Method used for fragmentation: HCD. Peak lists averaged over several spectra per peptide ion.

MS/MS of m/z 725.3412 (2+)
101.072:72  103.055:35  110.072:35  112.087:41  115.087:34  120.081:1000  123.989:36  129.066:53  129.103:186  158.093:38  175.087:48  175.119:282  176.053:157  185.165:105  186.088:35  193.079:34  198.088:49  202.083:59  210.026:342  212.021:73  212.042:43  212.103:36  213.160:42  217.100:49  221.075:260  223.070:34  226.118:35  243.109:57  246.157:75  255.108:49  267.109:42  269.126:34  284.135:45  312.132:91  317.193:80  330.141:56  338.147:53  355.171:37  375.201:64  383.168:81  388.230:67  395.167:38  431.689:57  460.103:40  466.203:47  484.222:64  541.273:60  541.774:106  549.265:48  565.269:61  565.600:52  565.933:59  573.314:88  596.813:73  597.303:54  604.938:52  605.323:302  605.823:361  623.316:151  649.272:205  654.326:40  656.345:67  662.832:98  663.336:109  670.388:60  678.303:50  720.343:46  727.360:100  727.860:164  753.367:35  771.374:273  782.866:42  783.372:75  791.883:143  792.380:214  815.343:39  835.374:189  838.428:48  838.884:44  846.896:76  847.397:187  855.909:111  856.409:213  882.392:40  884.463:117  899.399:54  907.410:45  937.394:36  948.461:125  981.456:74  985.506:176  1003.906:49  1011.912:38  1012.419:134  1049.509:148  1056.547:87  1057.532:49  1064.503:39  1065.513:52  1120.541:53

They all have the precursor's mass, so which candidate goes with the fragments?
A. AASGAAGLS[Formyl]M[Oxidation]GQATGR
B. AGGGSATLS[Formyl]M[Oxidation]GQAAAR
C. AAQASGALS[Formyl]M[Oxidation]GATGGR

B, that is, AGGGSATLS[Formyl]M[Oxidation]GQAAAR.

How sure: 99%
Peak annotations:
y1 175.119
y8-CH4SO 771.374
y8 835.374
y10-CH4SO 985.506
y10 1049.509
y9 948.461
y9-CH4SO 884.463
b5-H2O 312.132
y6 573.314
y11-CH4SO 1056.547
b6-H2O 383.168
y3 317.193
y2 246.157
a2 101.072
y4 388.230
y7-CH4SO 656.345
b7-H2O 484.222
b4 243.109
b5 330.141
b8-H2O 597.303
b2 129.066
y11 1120.541
y7 720.343
imm R-NH3 112.087
a3 158.093
b3 186.088